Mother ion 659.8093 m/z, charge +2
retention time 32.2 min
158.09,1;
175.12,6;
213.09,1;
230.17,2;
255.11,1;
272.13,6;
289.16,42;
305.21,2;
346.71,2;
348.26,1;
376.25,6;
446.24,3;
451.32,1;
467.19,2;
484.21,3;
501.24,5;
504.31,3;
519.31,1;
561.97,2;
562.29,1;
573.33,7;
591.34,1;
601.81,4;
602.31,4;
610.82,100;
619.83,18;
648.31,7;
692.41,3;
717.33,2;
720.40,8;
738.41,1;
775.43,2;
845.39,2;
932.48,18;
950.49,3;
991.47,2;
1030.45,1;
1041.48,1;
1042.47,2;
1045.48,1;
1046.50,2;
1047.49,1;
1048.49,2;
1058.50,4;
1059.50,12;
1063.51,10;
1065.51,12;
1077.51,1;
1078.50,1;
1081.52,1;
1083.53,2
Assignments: 175.12 [y1] | 289.16 [y2] | 501.24 [y4] | 648.31 [y5] | 376.25 [b1] | 504.31 [b2] | 1030.45 [b6] | 158.09 [y1-17] | 272.13 [y2-17] | 484.21 [y4-17] | 717.33 [y6-98] | 845.39 [y7-98] | 573.33 [b3-98] | 720.40 [b4-98] | 932.48 [b6-98] | 348.26 [a1] | 610.82 [parent-98(2+)] | 213.09 [internal PD] | 305.21 [cleaved tag]
Proposed sequence: (tmtpro)-AQS(ph)FPDNR [confident]
Chemical formula: C47[13C]7H85N14[15N]2O20P
Error: +0.1 ppm
Explained intensity: 68%
Protein match: Mitogen-activated protein kinase kinase kinase 3 (MAP3K3, Q99759)
Residues: 248-255
Organism: Homo sapiens
Residues the ladder does not order: P5-D6

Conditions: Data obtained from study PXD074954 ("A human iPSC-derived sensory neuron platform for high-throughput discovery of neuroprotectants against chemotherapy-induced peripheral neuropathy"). The sample was taken from Homo sapiens. Experimental condition: run type: fraction series; extract: Fe-NTA phosphopeptide enrichment; fraction: 9. The protein sample was treated with trypsin for digestion. Measured on Orbitrap Ascend (HCD).